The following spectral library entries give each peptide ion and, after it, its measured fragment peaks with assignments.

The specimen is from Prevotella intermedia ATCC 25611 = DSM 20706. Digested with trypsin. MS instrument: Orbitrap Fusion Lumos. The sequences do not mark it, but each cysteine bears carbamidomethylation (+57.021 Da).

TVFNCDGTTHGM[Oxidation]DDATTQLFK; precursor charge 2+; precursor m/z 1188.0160
BEGIN PEAKS
120.081 <466> (F immonium)
129.102 <488> (y1-H2O)
130.086 <140> (y1-NH3)
147.113 <431> (y1)
173.128 <868> (a2)
178.245 <327>
201.124 <668> (b2)
230.114 <314> (internal TQ)
261.157 <193>
262.119 <285> (internal FN)
275.081 <130> (internal NC)
276.171 <173> (y2-H2O)
294.182 <1000> (y2)
332.194 <145>
343.198 <122> (internal TQL)
348.193 <182> (b3)
390.108 <170> (internal NCD)
407.266 <568> (y3)
422.149 <136> (internal FNC)
462.235 <182> (b4)
518.299 <166> (y4-NH3)
535.325 <217> (y4)
537.177 <203> (internal FNCD)
636.375 <360> (y5)
716.344 <188>
737.293 <139> (b6)
737.421 <230> (y6)
761.777 <156>
808.458 <432> (y7)
831.376 <127>
903.347 <136>
923.485 <294> (y8)
925.908 <135>
982.426 <160>
1038.508 <124> (y9)
1055.956 <136> (y19-CH4SO++)
1056.463 <347>
1087.959 <139> (y19++)
1088.462 <246> (y19++ iso1)
1105.480 <204> (a10)
1115.463 <163> (b10-H2O)
1133.470 <177> (b10)
1134.489 <187>
1138.506 <144>
1147.513 <372>
1156.017 <586> (p-CH4SO++)
1178.571 <732> (y11-CH4SO)
1179.557 <334>
1190.487 <135> (b11)
1242.569 <141> (y11)
1243.578 <193> (y11 iso1)
1315.628 <347> (y12-CH4SO)
1371.593 <137>
1379.629 <167> (y12)
1388.556 <122> (b13-CH4SO)
1389.546 <132>
1416.673 <201> (y13-CH4SO)
1478.683 <200>
1480.683 <184> (y13)
1503.572 <196>
1542.688 <247>
1574.744 <196> (y15-CH4SO)
1690.781 <122>
1747.771 <122>
END PEAKS
Conf.: 99%

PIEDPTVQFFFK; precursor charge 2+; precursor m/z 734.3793
BEGIN PEAKS
120.081 <111> (F immonium)
129.102 <39> (y1-H2O)
130.086 <32> (y1-NH3)
147.113 <63> (y1)
178.246 <18>
181.097 <16> (internal PT-H2O)
183.149 <1000> (a2)
199.108 <21> (internal PT)
211.144 <348> (b2)
215.139 <22> (internal IE-CO)
243.134 <21> (internal IE)
267.149 <28> (internal FF-CO)
276.134 <32> (internal QF)
280.166 <26> (internal PTV-H2O)
294.181 <109> (y2)
295.144 <17> (internal FF)
296.124 <16>
298.176 <26> (internal PTV)
340.187 <143> (b3)
358.161 <41> (internal IED)
395.193 <16>
407.155 <20>
423.203 <31> (internal QFF)
425.167 <20>
426.235 <64> (internal PTVQ)
441.250 <70> (y3)
455.214 <241> (b4)
506.224 <19>
507.277 <20> (y8++)
507.778 <20> (y8++ iso1)
524.235 <33>
541.261 <28>
545.308 <21>
573.303 <51> (internal PTVQF)
588.318 <128> (y4)
635.304 <18> (b6-H2O)
653.314 <20> (b6)
670.306 <20>
688.330 <20>
689.332 <20>
698.366 <27>
699.353 <48> (y5-NH3)
716.376 <109> (y5)
720.373 <34> (internal PTVQFF)
752.382 <20> (b7)
799.362 <17>
815.445 <49> (y6)
817.372 <40>
835.397 <24>
880.440 <31> (b8)
916.493 <38> (y7)
964.439 <18>
965.447 <21>
996.532 <17>
997.529 <18>
1013.544 <417> (y8)
1027.505 <17> (b9)
1128.571 <124> (y9)
1239.604 <28> (y10-H2O)
1240.604 <40> (y10-H2O iso1)
1257.612 <204> (y10)
1258.616 <272> (y10 iso1)
1370.695 <43> (y11)
1371.699 <73>
END PEAKS
Conf.: 99%

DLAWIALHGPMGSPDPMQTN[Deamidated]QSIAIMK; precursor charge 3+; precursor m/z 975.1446
BEGIN PEAKS
129.102 <111> (y1-H2O)
136.076 <99>
147.113 <300> (y1)
153.102 <99>
159.092 <617> (W immonium)
201.106 <281> (internal PM-CO)
201.124 <587> (a2)
213.087 <388> (internal PD)
229.101 <220> (internal PM)
229.118 <708> (b2)
258.124 <128> (internal AW)
272.161 <106> (a3)
278.154 <514> (y2)
300.156 <526> (b3)
357.159 <339> (internal PMQ)
391.239 <267> (y3)
462.276 <515> (y4)
486.236 <425> (b4)
544.742 <114>
545.244 <120>
558.791 <171> (y10-H2O++)
567.234 <121>
575.360 <158> (y5)
599.322 <137> (b5)
642.256 <135>
662.392 <380> (y6)
670.357 <265> (b6)
673.332 <89> (y12-NH3++)
681.843 <429> (y12++)
684.815 <86>
685.313 <162>
751.355 <129>
773.427 <146> (y7-NH3)
779.315 <229>
783.441 <86> (b7)
790.451 <439> (y7)
864.438 <94>
892.402 <140>
905.478 <583> (y8)
920.500 <332> (b8)
963.437 <258>
977.518 <350> (b9)
988.516 <99> (y9-H2O)
1006.526 <1000> (y9)
1076.521 <228>
1116.571 <169> (y10-H2O)
1117.559 <397> (y10-NH3)
1134.583 <275> (y10)
1205.614 <243> (b11)
1262.624 <271>
1265.624 <179> (y11)
1304.633 <86>
1321.668 <110> (a13)
1327.617 <91>
1328.591 <126>
1331.657 <430> (b13-H2O)
1333.646 <133>
1349.667 <365> (b13)
1362.678 <340> (y12)
1477.698 <87> (y13)
1561.748 <486> (b15)
1562.749 <573> (b15 iso1)
1574.764 <102> (y14)
1789.854 <136> (b17)
END PEAKS
Conf.: 98%

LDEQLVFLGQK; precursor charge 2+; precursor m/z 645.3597
BEGIN PEAKS
110.071 <102>
120.081 <287> (F immonium)
129.102 <223> (y1-H2O)
130.086 <93> (y1-NH3)
136.076 <232>
141.102 <95>
147.113 <167> (y1)
169.097 <125>
169.134 <241>
175.119 <80>
176.107 <123>
180.102 <78>
185.165 <121>
186.124 <1000>
197.128 <177>
199.181 <136>
201.123 <200> (a2)
214.119 <564>
215.139 <74>
221.129 <75>
227.176 <69>
229.119 <215> (b2)
231.113 <104>
234.146 <117>
237.124 <85>
240.099 <82>
245.077 <105>
258.109 <114>
318.109 <73>
327.204 <180>
332.194 <303> (y3)
347.229 <130>
358.162 <83> (b3)
373.136 <98> (internal DEQ)
383.208 <79>
445.277 <105> (y4)
446.299 <115>
486.221 <119> (b4)
488.299 <70>
544.289 <124>
544.622 <106>
592.348 <478> (y5)
636.849 <152> (p-NH3++)
637.295 <80>
661.327 <132>
691.417 <351> (y6)
715.427 <170>
717.869 <315>
729.433 <591>
747.444 <80>
767.404 <184>
804.502 <311> (y7)
815.931 <230>
830.456 <117>
862.471 <170>
915.541 <77> (y8-NH3)
927.507 <377>
932.562 <130> (y8)
963.517 <233>
970.549 <70>
1041.544 <93>
1061.604 <99> (y9)
1076.601 <327>
1176.638 <81> (y10)
END PEAKS
Conf.: 99%